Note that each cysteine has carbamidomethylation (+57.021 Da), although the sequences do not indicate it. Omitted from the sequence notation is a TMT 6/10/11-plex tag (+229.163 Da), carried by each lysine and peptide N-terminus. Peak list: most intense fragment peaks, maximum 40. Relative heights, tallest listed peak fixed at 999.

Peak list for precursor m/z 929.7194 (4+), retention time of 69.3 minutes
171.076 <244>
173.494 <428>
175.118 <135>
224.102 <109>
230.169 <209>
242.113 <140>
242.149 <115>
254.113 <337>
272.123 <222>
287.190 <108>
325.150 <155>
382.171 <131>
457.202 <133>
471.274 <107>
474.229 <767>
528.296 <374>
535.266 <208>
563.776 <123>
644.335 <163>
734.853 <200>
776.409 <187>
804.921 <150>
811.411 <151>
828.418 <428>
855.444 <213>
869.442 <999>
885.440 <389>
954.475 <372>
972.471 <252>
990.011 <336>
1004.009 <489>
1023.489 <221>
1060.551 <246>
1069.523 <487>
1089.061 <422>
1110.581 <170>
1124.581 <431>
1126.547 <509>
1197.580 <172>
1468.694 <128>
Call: GPSGP(ox)P(ox)GPDGNKGEP(ox)GVLGAP(ox)GTAGPSGPSGLP(ox)GER, 0.70
Observed mass: 3714.848 Da
Identified fragments: b_14++ = 869.442, y_4+ = 474.229, y_12+ = 1126.547, b_17++ = 1004.009, y_11+ = 1069.523, b_20++ = 1124.581, y_8+ = 828.418, b_19++ = 1089.061, y_9+ = 885.440, b_4+ = 528.296, b_16++ = 954.475, internal-P(ox)GT-H2O = 254.113, y_10+ = 972.471, b_18++ = 1060.551, internal-GP(ox) = 171.076, internal-P(ox)GT = 272.123, b_9+ = 1023.489, tag ion = 230.169, y_11++ = 535.266, y_16++ = 734.853, b_12++ = 776.409, y_13+ = 1197.580, y_6+ = 644.335, b_7+ = 811.411, b_13++ = 804.921, internal-PSG = 242.113, y_1+ = 175.118, y_4-NH3+ = 457.202, y_16+ = 1468.694, y_12++ = 563.776, internal-LGA = 242.149, internal-PSG-H2O = 224.102, b_1+ = 287.190, b_3+ = 471.274

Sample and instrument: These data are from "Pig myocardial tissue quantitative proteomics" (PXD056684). Organism of origin: Sus scrofa domesticus. Recorded for this sample: strain: Large White; material: myocardial tissue. Protease for the digest: trypsin. The instrument in this experiment was Orbitrap Fusion; ions were fragmented by HCD.